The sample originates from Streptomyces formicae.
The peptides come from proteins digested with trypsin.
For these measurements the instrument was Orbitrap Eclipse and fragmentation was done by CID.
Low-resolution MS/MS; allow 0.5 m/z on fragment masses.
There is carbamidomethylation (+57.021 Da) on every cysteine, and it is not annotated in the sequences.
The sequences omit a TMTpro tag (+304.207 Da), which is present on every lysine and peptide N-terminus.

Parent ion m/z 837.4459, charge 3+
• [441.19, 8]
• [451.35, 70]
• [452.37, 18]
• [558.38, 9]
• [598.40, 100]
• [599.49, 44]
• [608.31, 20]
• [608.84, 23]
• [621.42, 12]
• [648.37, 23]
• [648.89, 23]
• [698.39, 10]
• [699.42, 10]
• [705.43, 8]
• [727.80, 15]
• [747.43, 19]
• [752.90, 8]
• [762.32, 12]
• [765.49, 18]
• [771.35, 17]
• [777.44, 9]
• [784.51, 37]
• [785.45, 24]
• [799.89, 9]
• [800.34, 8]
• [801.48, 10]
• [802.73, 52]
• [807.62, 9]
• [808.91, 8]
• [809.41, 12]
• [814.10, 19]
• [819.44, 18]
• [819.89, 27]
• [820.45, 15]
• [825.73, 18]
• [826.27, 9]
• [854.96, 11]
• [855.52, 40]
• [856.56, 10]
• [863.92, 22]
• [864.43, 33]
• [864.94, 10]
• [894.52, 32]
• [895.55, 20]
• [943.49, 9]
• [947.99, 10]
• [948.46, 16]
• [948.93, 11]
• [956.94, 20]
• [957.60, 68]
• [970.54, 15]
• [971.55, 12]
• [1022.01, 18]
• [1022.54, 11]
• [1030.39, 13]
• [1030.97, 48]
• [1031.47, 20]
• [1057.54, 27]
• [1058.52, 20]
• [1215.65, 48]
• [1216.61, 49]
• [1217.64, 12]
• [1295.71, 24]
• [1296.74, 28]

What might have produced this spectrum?
AVNSAFYGTPDLDAWFK [99%]

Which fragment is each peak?
mz,ion
598.40,y2
451.35,y1
1030.97,b16++
1215.65,b9
599.49,y2 isotope
855.52,y4
784.51,y3
864.43,b14++
894.52,b6
1057.54,b7
1295.71,y8
785.45,y3 isotope
956.94,b15++
1058.52,b7 isotope
895.55,b6 isotope
608.31,b9++
747.43,b5
819.44,b13-H2O++
452.37,y1 isotope
970.54,y5
809.41,y11++
971.55,y5 isotope
854.96,b14-H2O++
856.56,y4 isotope
947.99,b15-H2O++
705.43,b11-H2O++

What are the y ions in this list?
y1, y2, y3, y4, y5, y8 and y11.

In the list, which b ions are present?
b5, b6, b7, b9, b14, b15 and b16.

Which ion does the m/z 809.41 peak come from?
m/z 809.41 is assigned as y11++, that is, the last 11 residues (YGTPDLDAWFK), charge 2+.

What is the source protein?
Isochorismatase (KY5_4524c, A0A291QD41), residues 94 to 110.